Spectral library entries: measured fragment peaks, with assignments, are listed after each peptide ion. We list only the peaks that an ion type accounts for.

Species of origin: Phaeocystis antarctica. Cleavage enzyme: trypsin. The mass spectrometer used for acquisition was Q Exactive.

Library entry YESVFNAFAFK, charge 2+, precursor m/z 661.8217
- 102.055 | 17 <Imm-E>
- 120.081 | 92 <Imm-F>
- 129.102 | 42 <y1-H2O>
- 130.086 | 13 <y1-NH3>
- 136.076 | 100 <Imm-Y>
- 147.113 | 23 <y1>
- 265.117 | 37 <a2>
- 293.113 | 11 <b2>
- 362.134 | 12 <b3-H2O>
- 365.219 | 4 <y3>
- 512.282 | 5 <y4>
- 844.431 | 5 <y7>
- 1030.531 | 6 <y9>
Match probability: 98%

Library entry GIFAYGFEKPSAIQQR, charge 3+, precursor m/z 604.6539
- 136.076 | 62 <Imm-Y>
- 143.118 | 45 <a2>
- 171.113 | 19 <b2>
- 175.119 | 24 <y1>
- 318.182 | 16 <b3>
- 334.140 | 8 <int. GFE>
- 368.160 | 7 <int. YGF>
- 431.236 | 7 <y3>
- 630.838 | 17 <y11^2>
- 702.388 | 7 <y6>
- 712.367 | 13 <y12^2>
- 747.892 | 12 <y13^2>
- 799.443 | 100 <y7>
- 821.433 | 9 <y14^2>
- 927.538 | 13 <y8>
- 1056.588 | 9 <y9>
Match probability: 99%